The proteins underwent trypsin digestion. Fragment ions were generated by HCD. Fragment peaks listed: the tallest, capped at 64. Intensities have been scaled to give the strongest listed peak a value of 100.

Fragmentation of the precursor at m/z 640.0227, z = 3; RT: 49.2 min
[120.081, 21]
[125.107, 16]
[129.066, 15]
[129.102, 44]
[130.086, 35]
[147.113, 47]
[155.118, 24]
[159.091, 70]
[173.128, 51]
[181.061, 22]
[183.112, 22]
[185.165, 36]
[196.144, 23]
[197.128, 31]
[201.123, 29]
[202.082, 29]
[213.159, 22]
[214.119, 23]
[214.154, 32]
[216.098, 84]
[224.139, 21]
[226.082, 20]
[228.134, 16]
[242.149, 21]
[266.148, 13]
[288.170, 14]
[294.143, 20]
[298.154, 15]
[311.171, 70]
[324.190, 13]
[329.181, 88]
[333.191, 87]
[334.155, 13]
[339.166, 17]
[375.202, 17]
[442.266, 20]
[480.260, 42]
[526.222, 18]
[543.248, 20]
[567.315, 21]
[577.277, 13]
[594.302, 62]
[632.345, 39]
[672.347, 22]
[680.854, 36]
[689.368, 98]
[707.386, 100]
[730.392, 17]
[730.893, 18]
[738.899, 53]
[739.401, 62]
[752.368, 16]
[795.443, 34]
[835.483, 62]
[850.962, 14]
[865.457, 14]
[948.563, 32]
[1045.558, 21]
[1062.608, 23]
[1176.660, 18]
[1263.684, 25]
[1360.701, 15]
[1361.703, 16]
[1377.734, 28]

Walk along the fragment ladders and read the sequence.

The precursor sits at m/z 640.0227 with charge 3+, so the neutral mass is 1917.046 Da.

y ions read from the C-terminal end; the starting point is water plus a proton (19.018):
y1 147.113: +128.095 = K
y2 333.191: +186.078 = W
y3 480.260: +147.069 = F
y4 594.302: +114.042 = N
y5 707.386: +113.084 = L/I
y6 835.483: +128.097 = K
y7 948.563: +113.080 = L/I
y8 1062.608: +114.045 = N
y9 1176.660: +114.052 = N
y10 1263.684: +87.024 = S
y11 1377.734: +114.050 = N
Gap from the last y ion to MH+: 540.32 = residues left unassigned

b ions in order from the N-terminus, measured from a proton (1.007):
b2 201.123: +200.116 = maybe L/I + S, or T + V; order not shown
b3 329.181: +128.058 = Q
b4 442.266: +113.085 = L/I

The complement of y 1377.734 lies 99.06 from b 442.266: V

Combined: [gap 200.116]QLVNSNNLKLNFWK. These steps give only the mass of each gap. I and L are not distinguished.

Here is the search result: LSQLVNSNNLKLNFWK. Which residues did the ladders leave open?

LS accounts for the 200.116 gap (calc. 200.116).
Its calculated mass is 1917.047 Da, and the precursor gives 1917.046.

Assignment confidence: 0.99
Annotation: {"Imm-F": 120.081, "y1-H2O": 129.102, "y1-NH3": 130.086, "y1": 147.113, "Imm-W": 159.091, "a2": 173.128, "b2-H2O": 183.112, "internal LV-CO": 185.165, "b2": 201.123, "internal NS": 202.082, "internal LV": 213.159, "internal VN": 214.119, "internal QL-CO": 214.154, "internal SQ": 216.098, "internal NL": 228.134, "internal QL": 242.149, "b3-H2O": 311.171, "b3": 329.181, "y2": 333.191, "internal FW": 334.155, "internal LNF": 375.202, "b4": 442.266, "y3": 480.260, "y4-NH3": 577.277, "y4": 594.302, "y10++": 632.345, "y11-NH3++": 680.854, "y11++": 689.368, "y5": 707.386, "y12-NH3++": 730.392, "y12-NH3++ 13C": 730.893, "y12++": 738.899, "y12++ 13C": 739.401, "y13++": 795.443, "y6": 835.483, "y14-NH3++": 850.962, "y7": 948.563, "y8": 1062.608, "y9": 1176.660, "y10": 1263.684, "y11-NH3": 1360.701, "y11-NH3 13C": 1361.703, "y11": 1377.734}